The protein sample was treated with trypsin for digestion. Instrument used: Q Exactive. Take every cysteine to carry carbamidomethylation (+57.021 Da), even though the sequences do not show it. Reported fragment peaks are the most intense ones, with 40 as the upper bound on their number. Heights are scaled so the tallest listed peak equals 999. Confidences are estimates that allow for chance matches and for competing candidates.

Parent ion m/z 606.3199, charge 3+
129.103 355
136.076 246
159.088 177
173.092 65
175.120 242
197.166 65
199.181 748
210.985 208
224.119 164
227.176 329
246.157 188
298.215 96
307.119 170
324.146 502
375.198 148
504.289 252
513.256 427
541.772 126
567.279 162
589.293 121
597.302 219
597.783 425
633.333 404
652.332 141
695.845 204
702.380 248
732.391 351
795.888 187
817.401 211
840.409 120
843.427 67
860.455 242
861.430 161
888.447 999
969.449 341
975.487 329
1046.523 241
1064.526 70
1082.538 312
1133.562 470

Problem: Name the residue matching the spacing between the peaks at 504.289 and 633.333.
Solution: A gap of 129.044 fits glutamate (E), residue mass 129.043.

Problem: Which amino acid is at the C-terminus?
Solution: That is arginine (R).

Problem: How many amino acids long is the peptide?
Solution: 18 residues.

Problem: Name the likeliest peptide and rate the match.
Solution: LLAESGLSADQVEGSGKR
Match probability: 0.99

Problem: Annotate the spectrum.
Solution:
y1 175.12
a2 199.18
b2 227.18
b3 298.22
y5 504.29
y11^2 567.28
y6 633.33
y13^2 652.33
y14^2 695.85
y7 732.39
y16^2 795.89
y8-NH3 843.43
y8 860.46
y9 975.49
y10 1046.52
y11 1133.56
Looks chimeric with: WHADIVDEAR [z=2] - y2 246.16, b2 324.15, y3 375.20, y5 589.29, y6 702.38, y7 817.40, y8 888.45